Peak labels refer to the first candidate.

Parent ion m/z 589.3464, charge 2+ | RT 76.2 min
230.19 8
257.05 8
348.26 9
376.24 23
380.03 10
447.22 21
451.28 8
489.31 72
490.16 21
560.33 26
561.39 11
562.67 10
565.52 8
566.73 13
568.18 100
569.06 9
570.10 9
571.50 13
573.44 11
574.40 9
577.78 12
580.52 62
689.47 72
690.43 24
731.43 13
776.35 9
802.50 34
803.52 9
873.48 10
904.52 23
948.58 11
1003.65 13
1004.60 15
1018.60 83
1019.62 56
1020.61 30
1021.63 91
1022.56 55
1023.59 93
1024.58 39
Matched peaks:
- y4, 489.31
- y6, 731.43
- y7, 802.50
- b1, 376.24
- b2, 447.22
- b3, 560.33
- b4, 689.47
- b5, 776.35
- b6, 904.52
- b7, 1003.65
- a1, 348.26
- prec-H2O 2+, 580.52
- y4 isotope, 490.16
- b3 isotope, 561.39
- b4 isotope, 690.43
- y7 isotope, 803.52
Best hit: [TMTpro]-AALESQVR (99%)
Precursor mass error: -0.4 ppm
Matched intensity: 38%
Bonds covered: 7 of 7
Protein: Cytospin-B (SPECC1, Q5M775)
Precursor neutral mass: 1176.678 Da
Order taken from the database: none

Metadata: This sample is of Homo sapiens origin. The sample: strain: HEK293A; material: cells; extract: streptavidin pulldown of biotinylated proteins; multiplexed conditions: Galphaq(Q209L)-TurboID, Galphaq(wild type)-TurboID, TurboID-CaaX control. Proteolytic enzyme: trypsin. Note that the data were acquired on Orbitrap Fusion with CID fragmentation. Low-resolution MS/MS; allow 0.5 m/z on fragment masses.